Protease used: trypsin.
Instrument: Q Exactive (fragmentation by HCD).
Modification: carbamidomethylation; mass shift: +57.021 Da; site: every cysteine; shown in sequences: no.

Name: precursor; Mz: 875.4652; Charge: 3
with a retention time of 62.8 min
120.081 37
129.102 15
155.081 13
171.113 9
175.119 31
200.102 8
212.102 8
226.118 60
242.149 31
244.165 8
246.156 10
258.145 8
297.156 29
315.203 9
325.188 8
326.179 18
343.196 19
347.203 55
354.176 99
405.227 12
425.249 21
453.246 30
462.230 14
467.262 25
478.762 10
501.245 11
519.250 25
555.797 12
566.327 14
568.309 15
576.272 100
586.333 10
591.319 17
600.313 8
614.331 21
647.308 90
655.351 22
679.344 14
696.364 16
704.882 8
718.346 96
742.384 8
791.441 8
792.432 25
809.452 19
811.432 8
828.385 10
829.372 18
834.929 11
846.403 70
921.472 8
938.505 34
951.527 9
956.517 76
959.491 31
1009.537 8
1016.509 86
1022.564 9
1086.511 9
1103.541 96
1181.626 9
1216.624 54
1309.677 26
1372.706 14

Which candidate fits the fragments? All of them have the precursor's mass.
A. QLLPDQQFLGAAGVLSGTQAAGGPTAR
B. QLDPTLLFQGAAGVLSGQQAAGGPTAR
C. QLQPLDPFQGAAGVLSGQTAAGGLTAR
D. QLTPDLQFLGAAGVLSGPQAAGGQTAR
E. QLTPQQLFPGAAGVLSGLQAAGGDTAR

Option E.

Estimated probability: 99%
Annotation:
mz,ion
120.081,imm(F)
155.081,internal PG
171.113,internal GL
175.119,y1
200.102,internal QA
226.118,internal PQ
242.149,b2
246.156,y2
258.145,internal LSG
297.156,internal PGAA
315.203,a3
325.188,b3-H2O
343.196,b3
347.203,y3
354.176,internal PQQ
453.246,internal PGAAGV
462.230,y4
467.262,internal PQQL
501.245,y5-H2O
519.250,y5
568.309,b5
576.272,y6
614.331,internal PQQLF
647.308,y7
679.344,b6-NH3
696.364,b6
718.346,y8
791.441,b7-H2O
809.452,b7
829.372,y9-NH3
834.929,y19++
846.403,y9
938.505,b8-H2O
956.517,b8
959.491,y10
1016.509,y11
1086.511,y12-NH3
1103.541,y12
1181.626,b11
1216.624,y13
1309.677,b13
1372.706,y15